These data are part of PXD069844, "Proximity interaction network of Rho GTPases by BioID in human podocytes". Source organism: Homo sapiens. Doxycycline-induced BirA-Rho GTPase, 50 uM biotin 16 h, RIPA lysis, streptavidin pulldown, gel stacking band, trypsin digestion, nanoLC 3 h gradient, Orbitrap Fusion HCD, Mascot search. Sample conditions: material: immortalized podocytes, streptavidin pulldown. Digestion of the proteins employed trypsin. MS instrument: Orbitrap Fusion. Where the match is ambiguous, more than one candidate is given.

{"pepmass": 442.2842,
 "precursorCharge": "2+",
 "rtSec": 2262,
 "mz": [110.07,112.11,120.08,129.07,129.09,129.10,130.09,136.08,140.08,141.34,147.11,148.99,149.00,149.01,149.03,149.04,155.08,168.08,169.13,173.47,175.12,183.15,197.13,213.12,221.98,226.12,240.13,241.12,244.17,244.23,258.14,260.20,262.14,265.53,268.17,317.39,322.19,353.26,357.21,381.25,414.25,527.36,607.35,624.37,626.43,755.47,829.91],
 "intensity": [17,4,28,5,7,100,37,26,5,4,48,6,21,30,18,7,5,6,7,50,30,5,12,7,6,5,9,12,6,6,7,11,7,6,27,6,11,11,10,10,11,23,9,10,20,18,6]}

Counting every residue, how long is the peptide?
Length: 8 residues.

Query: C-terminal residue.
K, lysine.

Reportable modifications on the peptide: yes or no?
No.

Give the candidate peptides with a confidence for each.
KEVPVAIK (0.99)

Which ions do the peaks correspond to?
129.10 -> y1-H2O, 130.09 -> y1-NH3, 147.11 -> y1, 240.13 -> b2-H2O, 241.12 -> b2-NH3, 258.14 -> b2, 260.20 -> y2, 268.17 -> b5-H2O++, 357.21 -> b3, 381.25 -> int PVAI, 527.36 -> y5, 607.35 -> b6-NH3, 624.37 -> b6, 626.43 -> y6, 755.47 -> y7

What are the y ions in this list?
y1, y2, y5, y6 and y7.